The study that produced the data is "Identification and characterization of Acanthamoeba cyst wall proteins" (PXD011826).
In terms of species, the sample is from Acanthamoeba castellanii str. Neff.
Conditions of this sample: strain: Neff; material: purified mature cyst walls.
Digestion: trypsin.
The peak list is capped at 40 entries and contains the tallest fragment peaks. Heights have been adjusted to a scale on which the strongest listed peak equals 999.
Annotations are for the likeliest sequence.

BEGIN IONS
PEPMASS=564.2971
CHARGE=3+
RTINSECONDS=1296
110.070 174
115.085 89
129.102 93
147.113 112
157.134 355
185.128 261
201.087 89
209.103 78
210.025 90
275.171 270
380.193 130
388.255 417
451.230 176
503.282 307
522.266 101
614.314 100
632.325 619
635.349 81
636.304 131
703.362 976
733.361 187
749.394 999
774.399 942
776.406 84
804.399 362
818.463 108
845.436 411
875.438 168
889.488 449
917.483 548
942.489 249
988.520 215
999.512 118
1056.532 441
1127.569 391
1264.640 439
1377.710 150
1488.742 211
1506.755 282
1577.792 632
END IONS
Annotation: y1 +K = 147.113 | y3 +GA = 275.171 | y4 +L = 388.255 | y5 +D = 503.282 | y6 +E = 632.325 | y7 +A = 703.362 | y8 +A = 774.399 | y9 +A = 845.436 | y10 +P = 942.489 | y11 +G = 999.512 | y12 +G = 1056.532 | y13 +A = 1127.569 | y15 +LH = 1377.710 | y16 +E = 1506.755 | y17 +A = 1577.792 | b2 +LA = 185.128 | b6 = 635.349 | b8 +GG = 749.394 | b10 +PA = 917.483 | b11 +A = 988.520 | y1-H2O = 129.102 | y6-H2O = 614.314 | y16-H2O = 1488.742 | a2 = 157.134 | a10 = 889.488 | AE internal = 201.087 | HA internal = 209.103 | ELH internal = 380.193 | AELH internal = 451.230 | imm. H = 110.070
Peptide candidates:
- LAELHAGGPAAAEDLGAK 0.99
Mods: none | Calculated mass: 1689.8686 Da | Mass error: +0.5 ppm | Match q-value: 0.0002